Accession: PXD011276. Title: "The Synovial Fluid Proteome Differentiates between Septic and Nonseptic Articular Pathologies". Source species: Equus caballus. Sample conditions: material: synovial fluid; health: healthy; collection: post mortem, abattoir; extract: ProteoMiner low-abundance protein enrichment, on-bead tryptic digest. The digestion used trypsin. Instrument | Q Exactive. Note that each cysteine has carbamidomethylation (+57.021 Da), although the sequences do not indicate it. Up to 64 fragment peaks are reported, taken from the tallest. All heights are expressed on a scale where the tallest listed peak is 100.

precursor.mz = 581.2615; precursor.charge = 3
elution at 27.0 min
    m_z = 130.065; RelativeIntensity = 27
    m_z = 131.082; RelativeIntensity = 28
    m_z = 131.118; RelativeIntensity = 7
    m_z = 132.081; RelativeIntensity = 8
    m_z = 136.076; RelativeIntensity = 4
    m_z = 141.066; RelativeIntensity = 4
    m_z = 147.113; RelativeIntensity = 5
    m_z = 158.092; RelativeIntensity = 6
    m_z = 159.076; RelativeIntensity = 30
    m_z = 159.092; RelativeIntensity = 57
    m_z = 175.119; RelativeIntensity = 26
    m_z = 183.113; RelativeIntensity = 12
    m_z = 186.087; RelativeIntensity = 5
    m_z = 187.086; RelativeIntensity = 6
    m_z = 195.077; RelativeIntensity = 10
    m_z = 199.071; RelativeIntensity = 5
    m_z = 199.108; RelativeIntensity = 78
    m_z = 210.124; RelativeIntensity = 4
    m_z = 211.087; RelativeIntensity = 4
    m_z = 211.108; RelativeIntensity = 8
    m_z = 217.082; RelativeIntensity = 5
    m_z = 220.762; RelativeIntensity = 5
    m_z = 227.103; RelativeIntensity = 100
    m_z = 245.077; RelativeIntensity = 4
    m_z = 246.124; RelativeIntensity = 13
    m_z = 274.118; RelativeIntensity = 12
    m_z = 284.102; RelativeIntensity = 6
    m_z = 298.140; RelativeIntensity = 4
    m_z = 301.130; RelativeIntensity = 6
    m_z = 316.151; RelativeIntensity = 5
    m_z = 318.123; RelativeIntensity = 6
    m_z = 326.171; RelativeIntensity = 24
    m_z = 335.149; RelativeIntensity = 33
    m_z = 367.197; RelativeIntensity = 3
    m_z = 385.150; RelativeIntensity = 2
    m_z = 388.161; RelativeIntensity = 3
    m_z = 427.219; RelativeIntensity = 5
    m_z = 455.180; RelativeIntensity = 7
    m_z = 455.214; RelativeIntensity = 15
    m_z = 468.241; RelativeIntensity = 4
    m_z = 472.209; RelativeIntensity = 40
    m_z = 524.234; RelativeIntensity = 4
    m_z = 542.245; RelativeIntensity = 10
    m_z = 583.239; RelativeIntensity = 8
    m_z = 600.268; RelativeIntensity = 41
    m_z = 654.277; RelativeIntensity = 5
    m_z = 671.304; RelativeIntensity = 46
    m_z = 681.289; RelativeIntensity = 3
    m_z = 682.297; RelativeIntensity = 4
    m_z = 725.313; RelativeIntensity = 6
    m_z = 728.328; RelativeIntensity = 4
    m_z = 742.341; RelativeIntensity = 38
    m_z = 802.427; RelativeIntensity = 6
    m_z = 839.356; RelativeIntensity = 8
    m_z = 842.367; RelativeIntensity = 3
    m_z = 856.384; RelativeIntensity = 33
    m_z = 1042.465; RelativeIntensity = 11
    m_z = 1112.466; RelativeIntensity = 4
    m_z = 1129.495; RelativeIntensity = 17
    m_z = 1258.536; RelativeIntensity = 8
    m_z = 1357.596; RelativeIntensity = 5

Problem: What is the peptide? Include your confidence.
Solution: {"GTPEVESWNAAQHCR": 0.99}

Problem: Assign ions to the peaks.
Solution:
m/z 175.119: y1
m/z 335.149: y2
m/z 472.209: y3
m/z 600.268: y4
m/z 671.304: y5
m/z 742.341: y6
m/z 856.384: y7
m/z 1042.465: y8
m/z 1129.495: y9
m/z 1258.536: y10
m/z 1357.596: y11
m/z 159.076: b2
m/z 158.092: y1-NH3
m/z 318.123: y2-NH3
m/z 455.180: y3-NH3
m/z 583.239: y4-NH3
m/z 654.277: y5-NH3
m/z 725.313: y6-NH3
m/z 839.356: y7-NH3
m/z 1112.466: y9-NH3
m/z 141.066: b2-H2O
m/z 131.082: a2
m/z 186.087: int(NA)
m/z 199.071: int(ES-H2O)
m/z 199.108: int(TP)
m/z 217.082: int(ES)
m/z 227.103: int(PE)
m/z 246.124: int(SW-CO)
m/z 274.118: int(SW)
m/z 298.140: int(VES-H2O)
m/z 301.130: int(WN)
m/z 316.151: int(VES)
m/z 326.171: int(PEV)
m/z 388.161: int(SWN)
m/z 427.219: int(TPEV)
m/z 455.214: int(PEVE)
m/z 542.245: int(PEVES)
m/z 728.328: int(PEVESW)
m/z 159.092: imm. W

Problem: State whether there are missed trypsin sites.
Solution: No missed sites.

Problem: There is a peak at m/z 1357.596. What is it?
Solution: m/z: 1357.596 | Ion: y11 | Description: the last 11 residues (VESWNAAQHCR), charge 1+

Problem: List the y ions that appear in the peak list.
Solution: y1, y2, y3, y4, y5, y6, y7, y8, y9, y10 and y11.